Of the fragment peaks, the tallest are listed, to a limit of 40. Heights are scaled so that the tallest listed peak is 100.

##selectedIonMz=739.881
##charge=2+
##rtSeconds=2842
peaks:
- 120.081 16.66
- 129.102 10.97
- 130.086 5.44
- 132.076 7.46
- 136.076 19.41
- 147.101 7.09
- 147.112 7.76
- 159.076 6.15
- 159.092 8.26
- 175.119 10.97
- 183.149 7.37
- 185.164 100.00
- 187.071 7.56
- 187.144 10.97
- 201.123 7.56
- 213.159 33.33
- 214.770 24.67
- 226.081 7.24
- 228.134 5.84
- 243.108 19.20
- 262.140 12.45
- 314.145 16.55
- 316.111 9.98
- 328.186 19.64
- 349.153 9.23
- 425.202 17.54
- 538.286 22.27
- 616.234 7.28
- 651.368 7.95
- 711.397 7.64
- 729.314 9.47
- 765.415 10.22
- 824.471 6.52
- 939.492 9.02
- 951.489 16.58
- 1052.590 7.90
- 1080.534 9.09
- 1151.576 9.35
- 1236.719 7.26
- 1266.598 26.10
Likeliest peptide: IVDAEWNILYDK
Confidence: near certain, 99%
Modified residues: none
Monoisotopic mass: 1477.7453 Da
Bonds covered: 10 of 11
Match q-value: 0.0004
Protein match: T-complex protein 1 subunit eta (Cct7, P80313)
Residues: 266-277
Species: Mus musculus
Specificity: one end was not made by the enzyme
Stretches of unproven order: I1-V2
Matched peaks:
147.112,y1
262.140,y2
425.202,y3
538.286,y4
651.368,y5
765.415,y6
951.489,y7
1080.534,y8
1151.576,y9
1266.598,y10
213.159,b2
328.186,b3
129.102,y1-H2O
130.086,y1-NH3
185.164,a2
159.076,int. DA-CO
187.071,int. DA
228.134,int. NI
316.111,int. DAE
136.076,imm Y
159.092,imm W

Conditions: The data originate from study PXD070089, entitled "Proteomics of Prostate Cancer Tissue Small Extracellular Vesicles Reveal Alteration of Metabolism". The sample originates from Mus musculus. Sample details: material: prostate tissue small extracellular vesicles; extract: ultracentrifugation with iodixanol density cushion. Proteins were proteolysed with trypsin. The instrument in this experiment was Q Exactive HF; ions were fragmented by HCD.